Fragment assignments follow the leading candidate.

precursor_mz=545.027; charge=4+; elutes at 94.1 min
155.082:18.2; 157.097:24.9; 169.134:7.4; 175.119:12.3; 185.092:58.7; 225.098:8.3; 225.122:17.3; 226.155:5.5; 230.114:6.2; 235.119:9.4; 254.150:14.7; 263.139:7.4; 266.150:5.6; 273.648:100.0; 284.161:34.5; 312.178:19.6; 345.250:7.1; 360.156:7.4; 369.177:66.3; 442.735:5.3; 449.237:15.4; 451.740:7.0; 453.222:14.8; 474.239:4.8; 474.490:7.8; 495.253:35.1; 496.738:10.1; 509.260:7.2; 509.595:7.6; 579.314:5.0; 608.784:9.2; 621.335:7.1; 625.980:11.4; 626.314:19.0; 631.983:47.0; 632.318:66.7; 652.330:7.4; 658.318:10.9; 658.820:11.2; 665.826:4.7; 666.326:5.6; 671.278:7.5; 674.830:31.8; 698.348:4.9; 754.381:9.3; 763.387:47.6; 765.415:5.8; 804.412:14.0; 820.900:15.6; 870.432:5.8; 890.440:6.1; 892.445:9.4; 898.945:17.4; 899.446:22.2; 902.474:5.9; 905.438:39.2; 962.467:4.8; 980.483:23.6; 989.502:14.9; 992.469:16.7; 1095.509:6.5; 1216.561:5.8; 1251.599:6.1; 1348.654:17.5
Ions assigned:
273.65  y4 2+
632.32  y17 3+ isotope
369.18  int PGVD
185.09  b2
763.39  y13 2+
631.98  y17 3+
905.44  y7
284.16  b3
157.10  a2
899.45  y16 2+ isotope
312.18  y2
155.08  int PG
898.95  y16 2+
225.12  y3 2+
992.47  y8
820.90  y14 2+
449.24  y3
453.22  y7 2+
254.15  int VPG
175.12  y1
658.82  y11 2+ isotope
658.32  y11 2+
496.74  y8 2+
235.12  int PH
754.38  y13-H2O 2+
608.78  y10 2+
225.10  int SH
474.49  y17 4+ isotope
509.60  y13 3+ isotope
652.33  b7
360.16  int PFD
509.26  y13 3+
621.34  int PIVSHS
890.44  y16-NH3 2+
1216.56  y10
870.43  y15 2+
266.15  b3-H2O
579.31  int PGVDPI
474.24  y17 4+
Leading candidate: SPVPGVDPIVSHSPFDPHHR
Match probability: 0.99
Modifications: none | Matched intensity: 75% | Protein match: Nuclear receptor corepressor 1 (Ncor1, Q60974) | Residues: 1540-1559 | Measured neutral mass: 2176.079 Da

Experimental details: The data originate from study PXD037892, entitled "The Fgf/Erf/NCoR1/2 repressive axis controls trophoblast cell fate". Species: Mus musculus. Experimental condition: strain: TSGFP trophoblast stem cell line; material: trophoblast stem cells; genotype: Tbl1x-3xFlag overexpression; treatment: PD0325901; dose: 3 µM; extract: anti-FLAG co-immunoprecipitation of nuclear extract, on-bead digest; method: Orbitrap Fusion Lumos. Protease used: trypsin. Spectra were acquired by HCD fragmentation.